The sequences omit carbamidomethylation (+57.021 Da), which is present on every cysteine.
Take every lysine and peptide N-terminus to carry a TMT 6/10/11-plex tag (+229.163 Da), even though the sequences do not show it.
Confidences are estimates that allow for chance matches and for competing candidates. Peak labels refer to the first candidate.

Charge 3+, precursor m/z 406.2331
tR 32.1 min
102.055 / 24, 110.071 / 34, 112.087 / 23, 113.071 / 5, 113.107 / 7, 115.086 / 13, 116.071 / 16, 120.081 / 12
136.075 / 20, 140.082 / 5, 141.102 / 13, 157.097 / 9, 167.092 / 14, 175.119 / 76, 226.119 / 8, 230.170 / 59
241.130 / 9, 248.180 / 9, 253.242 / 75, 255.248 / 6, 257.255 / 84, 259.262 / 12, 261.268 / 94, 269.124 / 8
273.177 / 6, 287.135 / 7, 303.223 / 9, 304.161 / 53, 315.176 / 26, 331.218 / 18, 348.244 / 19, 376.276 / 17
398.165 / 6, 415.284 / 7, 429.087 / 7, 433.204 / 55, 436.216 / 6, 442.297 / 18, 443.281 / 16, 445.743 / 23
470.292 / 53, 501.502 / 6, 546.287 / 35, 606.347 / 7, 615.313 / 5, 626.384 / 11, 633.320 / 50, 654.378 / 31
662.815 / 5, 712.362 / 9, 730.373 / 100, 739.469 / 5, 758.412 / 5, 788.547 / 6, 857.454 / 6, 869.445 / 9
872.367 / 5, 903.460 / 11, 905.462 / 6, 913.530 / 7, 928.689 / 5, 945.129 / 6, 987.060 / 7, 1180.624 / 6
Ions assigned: 175.119 [y1], 304.161 [y2], 433.204 [y3], 546.287 [y4], 633.320 [y5], 730.373 [y6], 331.218 [b1], 913.530 [b6], 287.135 [y2-NH3], 615.313 [y5-H2O], 712.362 [y6-H2O], 869.445 [y7-NH3], 470.292 [b2-NH3], 654.378 [b4-NH3], 303.223 [a1], 102.055 [imm(E)], 112.087 [imm(R-NH3)], 230.170 [tag ion]
Best match: TRPSLEER
Posterior probability: 99%
PTMs: only the fixed ones
Formula: C48[13C]4H90N15[15N]O17
Error: +0.0 ppm
Explained intensity: 47%
Backbone bonds with an ion: 7 of 7
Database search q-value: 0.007
Taxon: Mytilus galloprovincialis
Residues the ladder does not order: none

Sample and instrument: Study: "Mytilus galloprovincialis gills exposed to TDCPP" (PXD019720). The analysed material came from Mytilus galloprovincialis. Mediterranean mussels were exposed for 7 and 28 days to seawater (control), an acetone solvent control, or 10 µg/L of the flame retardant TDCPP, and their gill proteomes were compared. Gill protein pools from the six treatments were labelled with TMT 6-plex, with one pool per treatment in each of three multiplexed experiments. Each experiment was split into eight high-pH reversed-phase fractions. Sample conditions: run type: fraction series; material: gills; mixed conditions: control, solvent control (acetone) and TDCPP 10 µg/L at 7 and 28 days; extract: high pH reversed-phase peptide fraction; fraction: fraction 2. Protein digestion was performed with trypsin. Recorded on LTQ Orbitrap Elite.